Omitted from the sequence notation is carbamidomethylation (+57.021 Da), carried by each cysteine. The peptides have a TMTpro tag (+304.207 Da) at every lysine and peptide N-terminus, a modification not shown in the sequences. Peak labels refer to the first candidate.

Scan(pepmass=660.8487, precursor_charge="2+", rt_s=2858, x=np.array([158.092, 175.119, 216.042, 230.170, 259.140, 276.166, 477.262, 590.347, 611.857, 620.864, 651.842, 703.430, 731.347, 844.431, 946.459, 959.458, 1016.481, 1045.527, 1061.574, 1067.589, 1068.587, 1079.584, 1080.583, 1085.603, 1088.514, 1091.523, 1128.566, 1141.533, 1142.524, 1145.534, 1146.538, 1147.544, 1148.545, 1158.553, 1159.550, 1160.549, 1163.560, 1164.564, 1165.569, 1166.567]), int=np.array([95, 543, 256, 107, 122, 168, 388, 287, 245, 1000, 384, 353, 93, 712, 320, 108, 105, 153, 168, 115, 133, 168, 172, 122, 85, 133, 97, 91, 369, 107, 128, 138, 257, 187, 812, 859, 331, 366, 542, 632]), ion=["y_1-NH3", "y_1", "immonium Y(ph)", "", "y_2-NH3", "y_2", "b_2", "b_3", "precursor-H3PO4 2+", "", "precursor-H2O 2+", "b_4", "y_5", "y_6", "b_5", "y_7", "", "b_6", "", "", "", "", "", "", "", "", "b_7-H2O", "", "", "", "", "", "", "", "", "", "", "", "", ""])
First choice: GDIIY[Phospho]VTR
Confidence: high, 99%
Calculated mass: 1319.6811 Da; Bonds covered: 7 of 7; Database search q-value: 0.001; From protein: Rho guanine nucleotide exchange factor 6 (ARHGEF6, Q15052); Protein's organism: Homo sapiens; Precursor neutral mass: 1319.683 Da

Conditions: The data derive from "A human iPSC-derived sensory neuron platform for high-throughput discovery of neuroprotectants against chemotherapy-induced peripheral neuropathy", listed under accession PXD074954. Source species: Homo sapiens. Sample details: run type: fraction series; extract: Fe-NTA phosphopeptide enrichment; fraction: 4. The peptides result from digestion with trypsin. The measurements used Orbitrap Ascend as the mass spectrometer and HCD for fragmentation.